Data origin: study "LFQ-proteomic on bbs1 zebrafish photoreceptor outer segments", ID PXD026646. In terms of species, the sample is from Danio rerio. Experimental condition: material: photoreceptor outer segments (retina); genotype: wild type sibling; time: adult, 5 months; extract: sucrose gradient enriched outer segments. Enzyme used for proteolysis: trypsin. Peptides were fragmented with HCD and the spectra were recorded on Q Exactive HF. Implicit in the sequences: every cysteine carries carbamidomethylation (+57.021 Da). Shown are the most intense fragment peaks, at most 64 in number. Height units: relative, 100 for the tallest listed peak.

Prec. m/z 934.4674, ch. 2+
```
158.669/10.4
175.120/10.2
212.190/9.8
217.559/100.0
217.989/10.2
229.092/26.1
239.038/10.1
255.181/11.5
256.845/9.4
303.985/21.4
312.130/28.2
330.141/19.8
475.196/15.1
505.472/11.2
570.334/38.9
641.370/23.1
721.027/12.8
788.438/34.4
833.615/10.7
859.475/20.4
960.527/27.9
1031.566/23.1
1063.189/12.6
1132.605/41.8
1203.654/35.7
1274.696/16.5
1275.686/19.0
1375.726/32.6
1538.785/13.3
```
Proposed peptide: NNTYTAATATAFAPNIAR
Confidence: 99%
Mods: none
Theoretical neutral mass: 1866.9224 Da
Bonds covered: 13 of 17
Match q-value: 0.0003
Source protein: Gamma-aminobutyric acid receptor subunit alpha-1 (gabra1, A0A8M3ALU6)
Residues: 376-393
Species: Danio rerio
Measured neutral mass: 1866.920 Da
Fragment annotation:
y11 1132.61
y5 570.33
y12 1203.65
y7 788.44
y14 1375.73
b3-18 312.13
y9 960.53
b2 229.09
y6 641.37
y10 1031.57
y8 859.48
b3 330.14
y13 1274.70
b4-18 475.20
y15 1538.79
y1 175.12